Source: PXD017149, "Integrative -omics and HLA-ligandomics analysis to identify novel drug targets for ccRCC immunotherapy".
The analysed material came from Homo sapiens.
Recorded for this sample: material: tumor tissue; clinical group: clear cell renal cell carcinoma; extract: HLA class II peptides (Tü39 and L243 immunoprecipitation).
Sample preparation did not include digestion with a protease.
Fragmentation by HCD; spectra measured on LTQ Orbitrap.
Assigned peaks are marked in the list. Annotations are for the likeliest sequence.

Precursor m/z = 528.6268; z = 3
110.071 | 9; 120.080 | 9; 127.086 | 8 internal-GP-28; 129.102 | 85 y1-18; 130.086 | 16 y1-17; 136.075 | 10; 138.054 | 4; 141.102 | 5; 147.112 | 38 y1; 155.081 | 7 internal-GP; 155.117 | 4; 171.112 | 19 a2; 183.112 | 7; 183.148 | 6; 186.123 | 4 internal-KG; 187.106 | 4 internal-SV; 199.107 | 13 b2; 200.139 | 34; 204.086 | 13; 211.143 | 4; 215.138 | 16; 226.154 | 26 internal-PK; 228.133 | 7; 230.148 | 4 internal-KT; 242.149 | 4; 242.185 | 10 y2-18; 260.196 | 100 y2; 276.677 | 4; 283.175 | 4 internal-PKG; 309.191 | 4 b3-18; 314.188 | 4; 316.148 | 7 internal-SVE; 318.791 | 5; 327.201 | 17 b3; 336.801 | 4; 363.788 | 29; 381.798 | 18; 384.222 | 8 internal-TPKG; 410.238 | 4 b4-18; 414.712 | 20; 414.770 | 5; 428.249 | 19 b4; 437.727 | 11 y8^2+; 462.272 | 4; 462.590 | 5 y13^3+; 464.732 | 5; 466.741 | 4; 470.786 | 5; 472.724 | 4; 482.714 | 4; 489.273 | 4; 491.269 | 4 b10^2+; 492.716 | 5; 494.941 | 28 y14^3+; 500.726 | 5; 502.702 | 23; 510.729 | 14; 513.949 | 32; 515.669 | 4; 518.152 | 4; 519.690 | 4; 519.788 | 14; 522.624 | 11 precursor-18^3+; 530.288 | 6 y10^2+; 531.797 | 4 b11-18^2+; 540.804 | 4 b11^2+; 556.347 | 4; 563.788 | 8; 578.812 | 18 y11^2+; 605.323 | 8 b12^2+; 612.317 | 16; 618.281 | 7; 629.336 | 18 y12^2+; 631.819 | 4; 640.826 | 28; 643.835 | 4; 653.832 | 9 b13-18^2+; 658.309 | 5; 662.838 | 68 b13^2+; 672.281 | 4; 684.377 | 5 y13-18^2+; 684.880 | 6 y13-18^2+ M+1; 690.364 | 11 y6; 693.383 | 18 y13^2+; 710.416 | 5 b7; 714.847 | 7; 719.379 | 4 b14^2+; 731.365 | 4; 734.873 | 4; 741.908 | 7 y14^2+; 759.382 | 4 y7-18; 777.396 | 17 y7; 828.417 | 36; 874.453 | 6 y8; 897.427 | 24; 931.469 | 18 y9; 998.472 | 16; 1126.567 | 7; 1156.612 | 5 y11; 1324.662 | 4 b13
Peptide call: TPKTPKGPSSVEDIK
Probability: 0.99
Molecular formula: C69H118N18O24 | Theoretical neutral mass: 1582.8566 Da | Precursor mass error: +1.2 ppm | Bond coverage: 14 of 14 | Source protein: Nucleophosmin (NPM1, P06748) | Neutral mass: 1582.859 Da | Residues the ladder does not order: none